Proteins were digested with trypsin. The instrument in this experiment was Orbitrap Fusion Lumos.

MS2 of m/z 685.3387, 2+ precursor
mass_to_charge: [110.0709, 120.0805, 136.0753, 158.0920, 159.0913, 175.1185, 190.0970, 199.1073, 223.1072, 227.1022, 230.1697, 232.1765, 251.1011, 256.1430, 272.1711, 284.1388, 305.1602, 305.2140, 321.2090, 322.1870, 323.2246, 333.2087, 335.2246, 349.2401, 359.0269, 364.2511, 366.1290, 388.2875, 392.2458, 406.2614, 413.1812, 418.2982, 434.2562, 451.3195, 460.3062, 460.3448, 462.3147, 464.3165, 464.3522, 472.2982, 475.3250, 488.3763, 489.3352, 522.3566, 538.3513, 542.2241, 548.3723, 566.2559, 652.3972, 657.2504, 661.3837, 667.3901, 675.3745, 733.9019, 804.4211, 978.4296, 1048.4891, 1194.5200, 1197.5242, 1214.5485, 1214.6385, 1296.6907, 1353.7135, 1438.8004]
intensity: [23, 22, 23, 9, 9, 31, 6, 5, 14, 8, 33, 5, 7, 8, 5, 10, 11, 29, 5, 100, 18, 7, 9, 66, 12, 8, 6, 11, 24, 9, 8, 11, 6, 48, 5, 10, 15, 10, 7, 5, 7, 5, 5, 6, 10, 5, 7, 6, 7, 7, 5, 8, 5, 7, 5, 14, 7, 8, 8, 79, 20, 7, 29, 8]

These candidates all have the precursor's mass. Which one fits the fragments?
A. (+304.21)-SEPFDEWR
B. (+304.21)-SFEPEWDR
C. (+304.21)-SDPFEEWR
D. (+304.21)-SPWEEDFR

Answer: D

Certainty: 0.98
Fragment assignments: imm(F) (120.0805), y1-NH3 (158.0920), imm(W) (159.0913), y1 (175.1185), y2-NH3 (305.1602), cleaved tag (305.2140), y2 (322.1870), a1 (364.2511), b1 (392.2458), int. PWE (413.1812), int. PWEE (542.2241), y4 (566.2559), int. PWEED (657.2504), b3 (675.3745), b4 (804.4211), y7 (978.4296), b6 (1048.4891)